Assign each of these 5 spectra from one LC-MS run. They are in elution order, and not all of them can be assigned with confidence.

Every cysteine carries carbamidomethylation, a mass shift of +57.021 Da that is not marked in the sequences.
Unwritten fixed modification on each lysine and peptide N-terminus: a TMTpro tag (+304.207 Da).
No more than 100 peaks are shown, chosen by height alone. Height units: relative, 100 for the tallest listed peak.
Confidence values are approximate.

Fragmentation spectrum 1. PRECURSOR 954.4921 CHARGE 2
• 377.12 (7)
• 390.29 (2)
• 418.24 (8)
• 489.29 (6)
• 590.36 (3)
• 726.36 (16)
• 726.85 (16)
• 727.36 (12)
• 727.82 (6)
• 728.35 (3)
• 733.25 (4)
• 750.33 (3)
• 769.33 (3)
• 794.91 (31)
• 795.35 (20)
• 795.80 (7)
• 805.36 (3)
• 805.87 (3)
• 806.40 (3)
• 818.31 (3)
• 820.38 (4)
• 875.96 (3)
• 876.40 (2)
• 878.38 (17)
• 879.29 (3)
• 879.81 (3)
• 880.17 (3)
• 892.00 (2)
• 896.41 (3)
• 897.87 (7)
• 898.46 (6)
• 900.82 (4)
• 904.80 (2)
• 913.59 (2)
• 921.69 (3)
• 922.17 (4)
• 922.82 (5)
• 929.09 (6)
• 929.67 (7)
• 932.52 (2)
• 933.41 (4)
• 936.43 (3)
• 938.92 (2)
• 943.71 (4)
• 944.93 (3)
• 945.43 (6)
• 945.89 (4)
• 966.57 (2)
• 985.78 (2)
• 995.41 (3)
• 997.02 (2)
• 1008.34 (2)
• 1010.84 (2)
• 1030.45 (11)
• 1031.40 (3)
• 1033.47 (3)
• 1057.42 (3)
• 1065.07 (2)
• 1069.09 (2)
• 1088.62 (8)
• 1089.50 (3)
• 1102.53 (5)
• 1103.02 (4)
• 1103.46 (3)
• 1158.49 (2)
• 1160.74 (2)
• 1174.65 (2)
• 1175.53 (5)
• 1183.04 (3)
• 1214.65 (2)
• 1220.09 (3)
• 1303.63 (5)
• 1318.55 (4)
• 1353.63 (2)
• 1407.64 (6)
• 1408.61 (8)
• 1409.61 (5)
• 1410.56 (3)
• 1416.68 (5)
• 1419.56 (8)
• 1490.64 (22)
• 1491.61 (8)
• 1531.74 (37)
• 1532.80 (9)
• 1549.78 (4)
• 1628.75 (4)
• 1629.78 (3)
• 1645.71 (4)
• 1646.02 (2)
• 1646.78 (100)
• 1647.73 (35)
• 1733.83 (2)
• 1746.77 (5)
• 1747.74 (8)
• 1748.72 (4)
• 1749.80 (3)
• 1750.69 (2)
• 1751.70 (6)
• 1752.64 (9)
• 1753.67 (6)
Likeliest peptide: IATCQPLSGALDN[Deamidated]SR
Probability correct: 99%
Monoisotopic mass: 1906.9743 Da
Peaks accounted for:
1646.78 → b13
1531.74 → b12
1647.73 → b13 isotope
1490.64 → y14
878.38 → b5
1030.45 → y10
1532.80 → b12 isotope
1491.61 → y14 isotope
1419.56 → y13
1088.62 → b7
418.24 → b1
377.12 → y3
489.29 → b2
1303.63 → b10
1175.53 → b8
1416.68 → b11
820.38 → y8
733.25 → y7
1318.55 → y12
1628.75 → b13-H2O
933.41 → y9
879.29 → b5 isotope
1031.40 → y10 isotope
590.36 → b3
1089.50 → b7 isotope
750.33 → b4
390.29 → a1
1733.83 → b14
1214.65 → b9-H2O

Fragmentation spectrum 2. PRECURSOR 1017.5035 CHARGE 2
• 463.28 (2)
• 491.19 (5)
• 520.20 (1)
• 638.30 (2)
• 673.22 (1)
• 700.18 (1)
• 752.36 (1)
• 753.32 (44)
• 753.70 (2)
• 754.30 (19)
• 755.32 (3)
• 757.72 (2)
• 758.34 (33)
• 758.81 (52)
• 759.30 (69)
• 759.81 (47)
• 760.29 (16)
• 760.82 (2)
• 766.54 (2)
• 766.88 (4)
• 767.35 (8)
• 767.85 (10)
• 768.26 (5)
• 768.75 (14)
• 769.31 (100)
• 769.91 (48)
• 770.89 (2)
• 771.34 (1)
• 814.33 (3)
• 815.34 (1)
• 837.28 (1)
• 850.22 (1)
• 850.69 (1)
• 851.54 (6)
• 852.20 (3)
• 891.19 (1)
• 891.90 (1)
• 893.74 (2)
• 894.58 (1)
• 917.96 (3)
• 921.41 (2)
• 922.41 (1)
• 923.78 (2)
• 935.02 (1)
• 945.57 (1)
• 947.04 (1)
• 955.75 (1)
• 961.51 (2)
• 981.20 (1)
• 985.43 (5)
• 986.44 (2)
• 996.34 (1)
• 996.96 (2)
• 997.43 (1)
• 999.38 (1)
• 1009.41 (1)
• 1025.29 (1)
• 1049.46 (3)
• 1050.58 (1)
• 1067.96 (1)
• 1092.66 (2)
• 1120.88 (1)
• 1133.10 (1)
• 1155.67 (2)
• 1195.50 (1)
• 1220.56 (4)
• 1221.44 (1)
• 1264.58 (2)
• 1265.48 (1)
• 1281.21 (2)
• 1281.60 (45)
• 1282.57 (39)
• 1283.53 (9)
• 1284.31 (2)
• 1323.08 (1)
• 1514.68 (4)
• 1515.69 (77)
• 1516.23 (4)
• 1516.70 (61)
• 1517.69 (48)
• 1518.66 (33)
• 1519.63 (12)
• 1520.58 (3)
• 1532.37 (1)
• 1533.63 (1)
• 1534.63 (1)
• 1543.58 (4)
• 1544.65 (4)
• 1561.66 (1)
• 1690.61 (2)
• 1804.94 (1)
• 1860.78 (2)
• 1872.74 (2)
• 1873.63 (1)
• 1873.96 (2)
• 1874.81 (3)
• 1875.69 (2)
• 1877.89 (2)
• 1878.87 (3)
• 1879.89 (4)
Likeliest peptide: WFDPAQGNPNEEVAR
Probability correct: 55%
Peaks accounted for:
1281.60 → y12
753.32 → b3
1282.57 → y12 isotope
985.43 → y9
491.19 → b1
1220.56 → b8
1049.46 → b6
814.33 → y7
463.28 → a1
986.44 → y9 isotope
1050.58 → b6 isotope
815.34 → y7 isotope
1221.44 → b8 isotope

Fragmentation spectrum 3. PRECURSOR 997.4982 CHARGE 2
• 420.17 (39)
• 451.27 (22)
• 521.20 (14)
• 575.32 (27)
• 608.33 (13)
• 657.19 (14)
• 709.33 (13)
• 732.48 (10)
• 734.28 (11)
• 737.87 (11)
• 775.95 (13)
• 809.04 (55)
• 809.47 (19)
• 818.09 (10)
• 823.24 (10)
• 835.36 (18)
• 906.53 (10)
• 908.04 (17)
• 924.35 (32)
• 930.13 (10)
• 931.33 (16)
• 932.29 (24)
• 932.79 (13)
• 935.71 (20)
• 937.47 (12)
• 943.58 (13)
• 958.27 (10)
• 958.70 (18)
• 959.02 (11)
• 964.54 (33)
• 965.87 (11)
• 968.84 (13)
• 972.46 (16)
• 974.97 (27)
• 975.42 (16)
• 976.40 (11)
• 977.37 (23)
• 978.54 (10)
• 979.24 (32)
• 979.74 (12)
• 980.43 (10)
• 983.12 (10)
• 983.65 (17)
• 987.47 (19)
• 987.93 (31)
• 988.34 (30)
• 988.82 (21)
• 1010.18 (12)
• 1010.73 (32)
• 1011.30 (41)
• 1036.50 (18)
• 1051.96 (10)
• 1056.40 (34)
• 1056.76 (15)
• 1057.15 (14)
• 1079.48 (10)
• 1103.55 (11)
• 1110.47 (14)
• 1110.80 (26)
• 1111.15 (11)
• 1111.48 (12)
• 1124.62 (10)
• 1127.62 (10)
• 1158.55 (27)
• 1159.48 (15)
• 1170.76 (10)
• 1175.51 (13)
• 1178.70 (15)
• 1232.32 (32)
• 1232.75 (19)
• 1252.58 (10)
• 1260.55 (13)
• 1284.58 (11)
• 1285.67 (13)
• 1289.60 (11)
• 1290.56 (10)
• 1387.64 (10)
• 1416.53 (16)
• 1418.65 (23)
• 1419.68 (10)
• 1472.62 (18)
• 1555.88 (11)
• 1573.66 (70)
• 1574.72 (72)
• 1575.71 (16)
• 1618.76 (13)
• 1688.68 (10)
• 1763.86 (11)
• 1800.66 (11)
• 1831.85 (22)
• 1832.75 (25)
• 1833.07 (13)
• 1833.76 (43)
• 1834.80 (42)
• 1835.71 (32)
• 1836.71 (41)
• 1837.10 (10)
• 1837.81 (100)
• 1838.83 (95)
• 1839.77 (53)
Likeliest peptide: DTSTDTAYMELSSLR
Probability correct: 45%
Peaks accounted for:
1574.72 → y14
420.17 → b1
988.34 → parent-H2O++
575.32 → y5
835.36 → y7
1575.71 → y14 isotope
521.20 → b2
1285.67 → y11
709.33 → b4
608.33 → b3
1688.68 → b13-H2O
1170.76 → y10

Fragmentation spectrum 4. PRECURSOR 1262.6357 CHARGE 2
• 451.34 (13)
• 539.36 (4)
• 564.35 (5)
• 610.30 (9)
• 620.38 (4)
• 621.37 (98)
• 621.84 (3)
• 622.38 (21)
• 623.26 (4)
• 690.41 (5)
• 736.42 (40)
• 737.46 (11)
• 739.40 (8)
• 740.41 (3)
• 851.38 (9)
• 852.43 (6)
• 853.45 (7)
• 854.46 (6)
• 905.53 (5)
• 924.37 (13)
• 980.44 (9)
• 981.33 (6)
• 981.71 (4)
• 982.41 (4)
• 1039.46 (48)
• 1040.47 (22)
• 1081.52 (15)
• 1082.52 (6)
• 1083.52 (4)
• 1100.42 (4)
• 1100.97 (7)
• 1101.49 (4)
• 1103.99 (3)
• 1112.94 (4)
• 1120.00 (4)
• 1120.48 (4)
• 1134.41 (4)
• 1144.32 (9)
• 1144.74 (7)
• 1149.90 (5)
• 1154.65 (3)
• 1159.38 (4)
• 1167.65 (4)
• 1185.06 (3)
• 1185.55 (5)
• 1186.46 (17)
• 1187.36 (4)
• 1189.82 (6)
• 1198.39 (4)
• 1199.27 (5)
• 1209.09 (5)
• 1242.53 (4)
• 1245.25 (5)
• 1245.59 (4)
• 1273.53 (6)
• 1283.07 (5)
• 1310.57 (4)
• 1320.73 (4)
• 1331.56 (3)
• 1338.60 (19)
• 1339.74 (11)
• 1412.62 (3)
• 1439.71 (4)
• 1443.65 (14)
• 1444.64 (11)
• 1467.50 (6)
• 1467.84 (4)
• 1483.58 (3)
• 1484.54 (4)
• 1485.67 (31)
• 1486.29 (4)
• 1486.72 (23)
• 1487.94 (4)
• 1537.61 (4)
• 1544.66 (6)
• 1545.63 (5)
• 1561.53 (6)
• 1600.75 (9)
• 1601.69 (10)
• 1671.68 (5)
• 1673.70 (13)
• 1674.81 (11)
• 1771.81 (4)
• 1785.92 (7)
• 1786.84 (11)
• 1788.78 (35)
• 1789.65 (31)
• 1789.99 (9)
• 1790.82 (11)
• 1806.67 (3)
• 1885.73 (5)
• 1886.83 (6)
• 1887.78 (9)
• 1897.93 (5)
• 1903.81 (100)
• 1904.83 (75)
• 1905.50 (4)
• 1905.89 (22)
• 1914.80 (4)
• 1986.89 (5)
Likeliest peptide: AYAENADFSGLTEDN[Deamidated]GLK
Probability correct: 99%
Monoisotopic mass: 2523.2626 Da
Peaks accounted for:
1903.81 → b15
621.37 → y3
1904.83 → b15 isotope
1039.46 → b7
736.42 → y4
1788.78 → b14
1789.65 → b14 isotope
1485.67 → y11
1040.47 → b7 isotope
1338.60 → y10
1186.46 → b8
1081.52 → y7
1443.65 → b11
1673.70 → b13
451.34 → y1
924.37 → b6
1674.81 → b13 isotope
1444.64 → b11 isotope
737.46 → y4 isotope
1339.74 → y10 isotope
1601.69 → y12 isotope
610.30 → b3
851.38 → y5
1600.75 → y12
980.44 → y6
739.40 → b4
853.45 → b5
1785.92 → y14
1544.66 → b12
981.33 → y6 isotope
1273.53 → b9
852.43 → y5 isotope
1082.52 → y7 isotope
1885.73 → b15-H2O
1897.93 → y15-NH3
564.35 → y2
1545.63 → b12 isotope
1245.59 → a9
1914.80 → y15
539.36 → b2
1187.36 → b8 isotope
1320.73 → y10-H2O
1771.81 → b14-NH3
740.41 → b4 isotope

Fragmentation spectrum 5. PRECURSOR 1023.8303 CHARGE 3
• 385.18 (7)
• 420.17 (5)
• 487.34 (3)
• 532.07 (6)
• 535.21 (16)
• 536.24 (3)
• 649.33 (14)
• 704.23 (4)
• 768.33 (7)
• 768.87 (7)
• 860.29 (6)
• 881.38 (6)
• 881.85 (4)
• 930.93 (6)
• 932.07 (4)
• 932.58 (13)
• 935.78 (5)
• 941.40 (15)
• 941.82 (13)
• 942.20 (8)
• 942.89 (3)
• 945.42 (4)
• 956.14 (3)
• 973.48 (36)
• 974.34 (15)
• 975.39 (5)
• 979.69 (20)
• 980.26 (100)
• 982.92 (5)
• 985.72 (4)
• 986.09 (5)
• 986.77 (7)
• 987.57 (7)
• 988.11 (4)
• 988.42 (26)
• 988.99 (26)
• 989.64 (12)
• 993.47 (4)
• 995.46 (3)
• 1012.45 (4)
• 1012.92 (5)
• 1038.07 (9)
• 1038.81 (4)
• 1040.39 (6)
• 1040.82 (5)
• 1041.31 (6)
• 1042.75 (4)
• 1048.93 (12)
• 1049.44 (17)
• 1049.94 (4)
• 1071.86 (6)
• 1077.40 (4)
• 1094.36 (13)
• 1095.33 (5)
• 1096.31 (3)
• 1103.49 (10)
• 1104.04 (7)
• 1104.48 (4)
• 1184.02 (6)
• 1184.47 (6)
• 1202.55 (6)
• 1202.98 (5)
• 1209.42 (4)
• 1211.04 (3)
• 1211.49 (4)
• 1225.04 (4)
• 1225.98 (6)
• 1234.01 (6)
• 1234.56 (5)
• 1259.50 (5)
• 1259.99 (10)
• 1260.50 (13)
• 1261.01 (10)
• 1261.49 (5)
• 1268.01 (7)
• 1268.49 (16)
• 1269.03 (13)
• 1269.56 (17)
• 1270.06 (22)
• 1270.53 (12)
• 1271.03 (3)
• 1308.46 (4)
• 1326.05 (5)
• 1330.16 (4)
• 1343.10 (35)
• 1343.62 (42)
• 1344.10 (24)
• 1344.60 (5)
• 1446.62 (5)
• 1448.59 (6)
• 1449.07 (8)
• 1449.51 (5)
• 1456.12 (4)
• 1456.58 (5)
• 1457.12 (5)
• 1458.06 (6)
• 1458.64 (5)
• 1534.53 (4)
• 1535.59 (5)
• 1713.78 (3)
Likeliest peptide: DDNPNLPPLVRPEVDVMCTAFHDN
Probability correct: 99%
Monoisotopic mass: 3068.4656 Da
Peaks accounted for:
980.26 → b23+++ or b15-NH3++
1343.62 → b21++
973.48 → b6
988.42 → b15++
1270.06 → b20++
979.69 → b15-H2O++
1049.44 → y18++
535.21 → b2
1268.49 → y22++
941.40 → b22+++
974.34 → b6 isotope
649.33 → b3
1260.50 → b20-H2O++
1094.36 → y9
1103.49 → b17++
1038.07 → b16++
385.18 → y3
860.29 → b5
532.07 → y4
1095.33 → y9 isotope
420.17 → b1
1077.40 → y9-NH3
1308.46 → y11
704.23 → y6
1534.53 → y13
1209.42 → y10
1211.04 → y21++
995.46 → y8
536.24 → b2 isotope

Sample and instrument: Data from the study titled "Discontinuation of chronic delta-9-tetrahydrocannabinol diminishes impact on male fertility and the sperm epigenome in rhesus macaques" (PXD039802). Taxonomy: Macaca mulatta. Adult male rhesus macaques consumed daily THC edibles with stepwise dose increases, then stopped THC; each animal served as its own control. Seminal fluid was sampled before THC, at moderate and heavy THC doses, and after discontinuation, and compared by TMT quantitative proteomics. Recorded for this sample: run type: fraction series; material: seminal fluid; mixed conditions: pre-THC, moderate THC, heavy THC and post-discontinuation samples plus pooled reference. Digestion of the proteins employed trypsin. Instrument used: Orbitrap Fusion. Expect fragment mass errors of up to 0.5 m/z.